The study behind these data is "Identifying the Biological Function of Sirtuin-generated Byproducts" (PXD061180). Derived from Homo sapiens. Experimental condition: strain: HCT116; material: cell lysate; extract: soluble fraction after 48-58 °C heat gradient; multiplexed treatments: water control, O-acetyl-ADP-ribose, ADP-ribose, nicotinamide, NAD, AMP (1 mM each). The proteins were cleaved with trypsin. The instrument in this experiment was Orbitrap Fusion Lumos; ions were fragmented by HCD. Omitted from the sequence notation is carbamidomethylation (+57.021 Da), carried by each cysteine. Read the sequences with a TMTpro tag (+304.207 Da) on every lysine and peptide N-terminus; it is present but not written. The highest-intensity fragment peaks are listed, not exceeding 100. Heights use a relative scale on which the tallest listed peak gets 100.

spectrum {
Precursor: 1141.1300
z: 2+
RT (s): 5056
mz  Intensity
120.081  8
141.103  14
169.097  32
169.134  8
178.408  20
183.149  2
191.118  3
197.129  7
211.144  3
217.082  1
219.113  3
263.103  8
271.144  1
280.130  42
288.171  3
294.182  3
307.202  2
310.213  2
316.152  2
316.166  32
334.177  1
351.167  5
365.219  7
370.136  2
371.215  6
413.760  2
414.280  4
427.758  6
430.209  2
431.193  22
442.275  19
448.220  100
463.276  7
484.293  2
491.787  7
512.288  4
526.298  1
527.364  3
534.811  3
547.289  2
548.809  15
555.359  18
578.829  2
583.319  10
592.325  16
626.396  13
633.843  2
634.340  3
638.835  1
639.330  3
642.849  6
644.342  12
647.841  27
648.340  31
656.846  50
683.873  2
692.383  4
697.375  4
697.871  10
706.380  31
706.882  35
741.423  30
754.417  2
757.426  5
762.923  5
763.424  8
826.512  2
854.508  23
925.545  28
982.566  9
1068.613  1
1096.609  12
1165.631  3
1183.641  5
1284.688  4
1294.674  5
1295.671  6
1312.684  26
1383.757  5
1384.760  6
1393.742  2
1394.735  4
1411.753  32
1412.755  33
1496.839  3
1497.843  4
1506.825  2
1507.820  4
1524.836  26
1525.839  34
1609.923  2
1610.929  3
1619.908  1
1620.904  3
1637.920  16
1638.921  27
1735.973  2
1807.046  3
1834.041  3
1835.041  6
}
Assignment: HIADLAGNSEVILPVPAFN
How sure: high, 99%
Formula: C98[13C]7H166N24[15N]2O30
Error: +0.7 ppm
Intensity explained: 89%
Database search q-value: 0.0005
From protein: Alpha-enolase (ENO1, P06733)
Protein positions: 133-151
Peptide ends: one end was not made by the enzyme
Order taken from the database: F18-N19
Explained peaks: 448.22 -> y4; 656.85 -> b10++; 280.13 -> y2; 706.88 -> b11++ isotope; 1525.84 -> b12 isotope; 1412.76 -> b11 isotope; 316.17 -> internal PAF; 1411.75 -> b11; 169.10 -> internal PA; 648.34 -> b10-H2O++ isotope; 706.38 -> b11++; 741.42 -> b4; 925.55 -> b6; 1638.92 -> b13 isotope; 647.84 -> b10-H2O++; 1524.84 -> b12; 1312.68 -> b10; 854.51 -> b5; 431.19 -> y4-NH3; 442.28 -> b1; 555.36 -> b2; 592.33 -> b9++; 1637.92 -> b13; 141.10 -> internal PA-CO; 626.40 -> b3; 1096.61 -> b8; 644.34 -> y6; 583.32 -> b9-H2O++; 697.87 -> b11-NH3++; 982.57 -> b7; 169.13 -> internal PV-CO; 120.08 -> imm(F); 263.10 -> y2-NH3; 763.42 -> b12++ isotope; 197.13 -> internal PV; 365.22 -> internal PVPA; 1384.76 -> a11 isotope; 1295.67 -> b10-H2O isotope; 1383.76 -> a11; 1183.64 -> b9; 762.92 -> b12++; 351.17 -> y3; 757.43 -> y7; 1294.67 -> b10-H2O; 512.29 -> internal PVPAF; 1507.82 -> b12-NH3; 1497.84 -> a12 isotope; 1394.74 -> b11-NH3; 1284.69 -> a10; 697.38 -> b11-H2O++; 414.28 -> a1; 191.12 -> internal AF-CO; 1496.84 -> a12; 1610.93 -> a13 isotope; 1620.90 -> b13-NH3; 211.14 -> internal LP; 1165.63 -> b9-H2O; 294.18 -> internal PVP; 527.36 -> a2; 219.11 -> internal AF; 1834.04 -> b15; 547.29 -> y5; 316.15 -> internal SEV; 1609.92 -> a13; 1506.83 -> b12-H2O; 310.21 -> internal LPV; 826.51 -> a5; 1393.74 -> b11-H2O; 183.15 -> internal LP-CO; 430.21 -> y4-H2O; 217.08 -> internal SE; 1619.91 -> b13-H2O; 1068.61 -> a8